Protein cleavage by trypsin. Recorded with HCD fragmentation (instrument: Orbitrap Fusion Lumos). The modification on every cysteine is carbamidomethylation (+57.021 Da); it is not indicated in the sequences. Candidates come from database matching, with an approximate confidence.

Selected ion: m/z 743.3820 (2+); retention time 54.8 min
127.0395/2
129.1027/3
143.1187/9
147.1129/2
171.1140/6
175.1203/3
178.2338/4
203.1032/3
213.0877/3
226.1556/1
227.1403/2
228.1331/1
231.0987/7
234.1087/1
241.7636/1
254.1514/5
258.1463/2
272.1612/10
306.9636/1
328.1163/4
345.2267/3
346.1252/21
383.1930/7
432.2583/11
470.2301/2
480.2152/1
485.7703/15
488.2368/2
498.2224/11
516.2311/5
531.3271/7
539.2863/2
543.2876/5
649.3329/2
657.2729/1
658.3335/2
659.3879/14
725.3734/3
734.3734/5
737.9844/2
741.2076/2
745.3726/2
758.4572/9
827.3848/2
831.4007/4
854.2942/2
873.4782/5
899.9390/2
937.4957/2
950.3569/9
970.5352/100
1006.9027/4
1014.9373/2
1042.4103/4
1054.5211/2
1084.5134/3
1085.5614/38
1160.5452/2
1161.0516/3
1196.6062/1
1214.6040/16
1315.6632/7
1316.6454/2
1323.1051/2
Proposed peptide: GLTEDPDVQVSGIR (confidence 0.99)
Mods: none
Theoretical neutral mass: 1484.7471 Da
Mass error: +1.6 ppm
Bonds covered: 11 of 13
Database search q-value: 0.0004
Specificity: one end was not made by the enzyme
Order not shown by the fragments: G1-L2, G12-I13
Identified fragments:
143.1187	a2
171.1140	b2
175.1203	y1
203.1032	int. TE-CO
213.0877	int. DP
231.0987	int. TE
254.1514	b3-H2O
258.1463	int. SGI
272.1612	b3
328.1163	int. DPD
345.2267	y3
346.1252	int. TED
383.1930	b4-H2O
432.2583	y4
485.7703	y9(2+)
488.2368	a5
498.2224	b5-H2O
516.2311	b5
531.3271	y5
539.2863	int. PDVQV
543.2876	y10(2+)
649.3329	y12-H2O(2+)
658.3335	y12(2+)
659.3879	y6
734.3734	parent-H2O(2+)
758.4572	y7
827.3848	b8
873.4782	y8
970.5352	y9
1054.5211	b10
1085.5614	y10
1196.6062	y11-H2O
1214.6040	y11
1315.6632	y12